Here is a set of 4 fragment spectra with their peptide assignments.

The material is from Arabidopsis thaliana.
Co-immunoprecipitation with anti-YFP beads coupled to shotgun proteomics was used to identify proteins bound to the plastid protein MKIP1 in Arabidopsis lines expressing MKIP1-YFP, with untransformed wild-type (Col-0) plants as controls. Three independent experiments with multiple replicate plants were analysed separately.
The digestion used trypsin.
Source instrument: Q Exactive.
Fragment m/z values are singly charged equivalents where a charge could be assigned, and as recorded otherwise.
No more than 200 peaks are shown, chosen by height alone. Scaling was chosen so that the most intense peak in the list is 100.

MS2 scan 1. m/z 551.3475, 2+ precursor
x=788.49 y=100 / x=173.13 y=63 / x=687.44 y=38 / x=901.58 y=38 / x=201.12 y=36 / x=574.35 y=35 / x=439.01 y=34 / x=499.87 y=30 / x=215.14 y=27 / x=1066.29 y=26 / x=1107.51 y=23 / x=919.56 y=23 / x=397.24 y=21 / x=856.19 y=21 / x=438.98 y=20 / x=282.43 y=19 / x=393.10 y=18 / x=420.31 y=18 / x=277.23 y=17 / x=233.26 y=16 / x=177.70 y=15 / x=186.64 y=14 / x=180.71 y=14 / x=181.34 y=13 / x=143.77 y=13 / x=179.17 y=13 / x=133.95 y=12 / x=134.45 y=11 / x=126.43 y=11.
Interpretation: SLLTLGTVIGK
ID confidence: fairly confident
Peak annotations:
a2 173.13
b2 201.12
int(LT) 215.14
b4-H2O 397.24
y6 574.35
y7 687.44
y8 788.49
y9 901.58

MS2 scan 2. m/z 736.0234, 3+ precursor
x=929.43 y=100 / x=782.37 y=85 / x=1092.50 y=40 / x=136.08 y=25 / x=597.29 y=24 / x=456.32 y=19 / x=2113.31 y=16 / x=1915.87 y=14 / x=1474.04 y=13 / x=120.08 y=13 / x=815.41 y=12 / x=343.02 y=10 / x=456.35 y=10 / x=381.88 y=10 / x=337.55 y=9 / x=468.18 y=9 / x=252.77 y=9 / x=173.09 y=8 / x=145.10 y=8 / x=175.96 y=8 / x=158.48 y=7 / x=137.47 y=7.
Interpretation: TAVTELAEAVEYFGQYDTAK
ID confidence: fairly confident
Peak annotations:
imm(F) 120.08
imm(Y) 136.08
a2 145.10
b2 173.09
y5 597.29
y7 782.37
b8 815.41
y8 929.43
y9 1092.50

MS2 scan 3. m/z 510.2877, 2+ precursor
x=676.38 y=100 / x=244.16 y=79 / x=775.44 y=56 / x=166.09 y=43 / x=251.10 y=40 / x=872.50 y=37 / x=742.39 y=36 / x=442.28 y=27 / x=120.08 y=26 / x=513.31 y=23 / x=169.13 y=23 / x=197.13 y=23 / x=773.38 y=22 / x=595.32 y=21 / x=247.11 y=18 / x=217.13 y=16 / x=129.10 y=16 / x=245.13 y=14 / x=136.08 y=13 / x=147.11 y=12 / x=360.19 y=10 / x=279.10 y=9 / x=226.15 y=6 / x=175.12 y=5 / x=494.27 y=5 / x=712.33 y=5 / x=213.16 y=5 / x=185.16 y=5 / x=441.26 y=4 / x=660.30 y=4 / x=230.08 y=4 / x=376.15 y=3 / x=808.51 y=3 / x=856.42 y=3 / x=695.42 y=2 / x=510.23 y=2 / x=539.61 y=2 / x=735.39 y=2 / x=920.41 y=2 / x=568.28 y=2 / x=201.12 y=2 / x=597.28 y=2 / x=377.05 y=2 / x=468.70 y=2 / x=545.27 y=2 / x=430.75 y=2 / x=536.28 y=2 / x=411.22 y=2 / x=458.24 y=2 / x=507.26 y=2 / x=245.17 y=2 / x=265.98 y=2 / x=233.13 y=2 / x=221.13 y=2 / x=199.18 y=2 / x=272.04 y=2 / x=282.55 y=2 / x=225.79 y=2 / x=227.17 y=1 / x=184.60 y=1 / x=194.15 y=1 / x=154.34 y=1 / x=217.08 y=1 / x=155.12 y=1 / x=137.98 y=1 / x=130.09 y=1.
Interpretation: FPVYAPVAR
ID confidence: confident
Peak annotations:
imm(F) 120.08
imm(Y) 136.08
int(PV-CO) 169.13
y1 175.12
int(PV) 197.13
a2 217.13
b2 245.13
int(PVY) 360.19
y4 442.28
b4 507.26
y5 513.31
y6 676.38
y7 775.44
y8 872.50

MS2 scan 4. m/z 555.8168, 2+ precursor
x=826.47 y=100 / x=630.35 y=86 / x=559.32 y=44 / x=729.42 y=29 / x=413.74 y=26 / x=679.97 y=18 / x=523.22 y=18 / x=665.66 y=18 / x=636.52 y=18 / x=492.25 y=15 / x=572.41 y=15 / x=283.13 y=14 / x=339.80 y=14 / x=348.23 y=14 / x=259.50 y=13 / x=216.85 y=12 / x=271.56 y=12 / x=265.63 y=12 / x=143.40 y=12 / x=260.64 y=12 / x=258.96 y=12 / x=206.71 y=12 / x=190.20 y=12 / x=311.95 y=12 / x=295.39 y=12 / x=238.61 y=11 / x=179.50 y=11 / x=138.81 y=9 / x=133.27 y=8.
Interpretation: LGNPVAGVIDR
ID confidence: fairly confident
Peak annotations:
y8++ 413.74
y5 559.32
y6 630.35
y7 729.42
y8 826.47